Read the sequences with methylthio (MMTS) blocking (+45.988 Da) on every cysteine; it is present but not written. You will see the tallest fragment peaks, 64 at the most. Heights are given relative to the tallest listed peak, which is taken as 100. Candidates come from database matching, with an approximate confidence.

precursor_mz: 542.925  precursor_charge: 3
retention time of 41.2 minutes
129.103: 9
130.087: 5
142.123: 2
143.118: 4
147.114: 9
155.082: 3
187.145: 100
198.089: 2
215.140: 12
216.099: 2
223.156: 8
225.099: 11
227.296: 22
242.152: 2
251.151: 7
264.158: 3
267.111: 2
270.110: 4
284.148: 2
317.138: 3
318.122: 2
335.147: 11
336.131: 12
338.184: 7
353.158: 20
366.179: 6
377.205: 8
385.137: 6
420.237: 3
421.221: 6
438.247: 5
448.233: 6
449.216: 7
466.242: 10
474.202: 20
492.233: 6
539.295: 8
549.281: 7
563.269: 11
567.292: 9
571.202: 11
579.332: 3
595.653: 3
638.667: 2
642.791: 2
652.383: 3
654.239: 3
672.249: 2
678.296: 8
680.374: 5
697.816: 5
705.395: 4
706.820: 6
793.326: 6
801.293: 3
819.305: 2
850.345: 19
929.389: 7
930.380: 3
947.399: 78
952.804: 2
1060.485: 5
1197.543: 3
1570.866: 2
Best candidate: TLQSHIPGDDADTEK
Est. probability: 0.99
PTMs: none; Theoretical neutral mass: 1625.7533 Da; Share of listed intensity explained: 81%; Backbone bonds with an ion: 12 of 14; Observed mass: 1625.753 Da; Order not fixed by the main ion series: T1-L2, T13-E14
Fragment ions: 129.103 y1-H2O, 130.087 y1-NH3, 147.114 y1, 155.082 internal PG, 187.145 a2, 198.089 internal QS-H2O, 215.140 b2, 216.099 internal QS, 223.156 internal HI-CO, 225.099 internal SH, 242.152 internal LQ, 251.151 internal HI, 270.110 internal PGD, 284.148 b5^2+, 335.147 internal QSH-H2O, 338.184 internal SHI, 353.158 internal QSH, 377.205 y3, 385.137 internal PGDD, 466.242 internal LQSH, 474.202 y9^2+, 492.233 y4, 539.295 a5, 549.281 b5-H2O, 563.269 y5, 567.292 b5, 571.202 internal PGDDAD, 642.791 y12^2+, 652.383 a6, 678.296 y6, 680.374 b6, 697.816 y13-H2O^2+, 706.820 y13^2+, 793.326 y7, 850.345 y8, 929.389 y9-H2O, 930.380 y9-NH3, 947.399 y9, 1060.485 y10, 1197.543 y11

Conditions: The biological source of the sample is Arabidopsis thaliana. Digestion protease: trypsin. The mass spectrometer used was Orbitrap Exploris 480, with HCD as the fragmentation method.